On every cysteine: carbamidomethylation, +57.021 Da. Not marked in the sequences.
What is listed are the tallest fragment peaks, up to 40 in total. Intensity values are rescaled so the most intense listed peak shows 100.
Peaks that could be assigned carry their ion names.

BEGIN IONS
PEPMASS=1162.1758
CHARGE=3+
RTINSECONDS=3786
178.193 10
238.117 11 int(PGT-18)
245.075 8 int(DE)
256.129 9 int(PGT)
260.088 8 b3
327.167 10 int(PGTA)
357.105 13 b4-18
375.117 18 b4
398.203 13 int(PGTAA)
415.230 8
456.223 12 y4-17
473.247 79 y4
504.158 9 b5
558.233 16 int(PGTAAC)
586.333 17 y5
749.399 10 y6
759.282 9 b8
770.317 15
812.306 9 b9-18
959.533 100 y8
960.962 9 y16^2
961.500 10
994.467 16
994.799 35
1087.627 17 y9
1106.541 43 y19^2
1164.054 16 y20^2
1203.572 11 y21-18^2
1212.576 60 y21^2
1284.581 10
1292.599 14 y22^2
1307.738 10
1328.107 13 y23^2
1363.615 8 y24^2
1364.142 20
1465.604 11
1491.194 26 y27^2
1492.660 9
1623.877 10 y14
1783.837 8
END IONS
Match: DGSDEPGTAACPN[Deamidated]GSFHCTNTGYKPLYIPSNR (0.98)
PTMs: deamidation on N13 | Precursor error: -1.2 ppm | Share of listed intensity explained: 78% | Cleavages seen: 16 of 31 | Species: Homo sapiens | Precursor neutral mass: 3483.506 Da | Order not fixed by the main ion series: D1-S3, P6-T8, G14-F16, H17-C18, T19-Y23, P25-L26, P29-R32

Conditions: The specimen is from Homo sapiens. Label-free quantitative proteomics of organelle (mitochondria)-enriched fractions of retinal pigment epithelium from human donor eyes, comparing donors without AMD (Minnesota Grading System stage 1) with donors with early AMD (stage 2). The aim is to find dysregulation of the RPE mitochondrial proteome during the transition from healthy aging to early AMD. Sample conditions: material: retinal pigment epithelium, organelle-enriched fraction; clinical group: early AMD (Minnesota Grading System stage 2). Proteins were subjected to digestion with trypsin. For these measurements the instrument was Orbitrap Fusion Lumos.